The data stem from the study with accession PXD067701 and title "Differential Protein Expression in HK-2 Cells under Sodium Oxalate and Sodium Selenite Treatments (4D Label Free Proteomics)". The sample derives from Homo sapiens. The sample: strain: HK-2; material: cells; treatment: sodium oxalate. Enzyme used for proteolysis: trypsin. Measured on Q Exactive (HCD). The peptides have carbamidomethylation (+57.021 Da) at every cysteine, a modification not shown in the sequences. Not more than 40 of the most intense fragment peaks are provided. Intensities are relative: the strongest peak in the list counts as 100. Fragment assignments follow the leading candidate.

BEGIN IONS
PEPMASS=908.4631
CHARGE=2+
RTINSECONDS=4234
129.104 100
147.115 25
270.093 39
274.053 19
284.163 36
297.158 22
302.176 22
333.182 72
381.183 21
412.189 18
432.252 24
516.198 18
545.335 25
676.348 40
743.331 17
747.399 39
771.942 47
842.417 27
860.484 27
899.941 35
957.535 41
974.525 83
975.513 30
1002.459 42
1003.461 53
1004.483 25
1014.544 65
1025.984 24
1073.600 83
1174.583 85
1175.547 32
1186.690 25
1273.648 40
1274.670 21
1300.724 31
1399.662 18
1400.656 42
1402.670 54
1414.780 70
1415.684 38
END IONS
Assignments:
- y1-18, 129.104
- y10, 1174.583
- y9, 1014.544
- y12, 1402.670
- y8, 957.535
- y5, 676.348
- y11, 1273.648
- precursor-17^2, 899.941
- y7, 860.484
- y1, 147.115
- b4-18, 297.158
Match: GGLSVEVCGPALSQQWK (prob. 0.90)
Chemical formula: C79H126N22O25S; Calculated mass: 1814.8985 Da; Organism: Homo sapiens; Measured neutral mass: 1814.912 Da; Termini: one end was not made by the enzyme; Order not fixed by the main ion series: G1-V5, A11-L12, S13-W16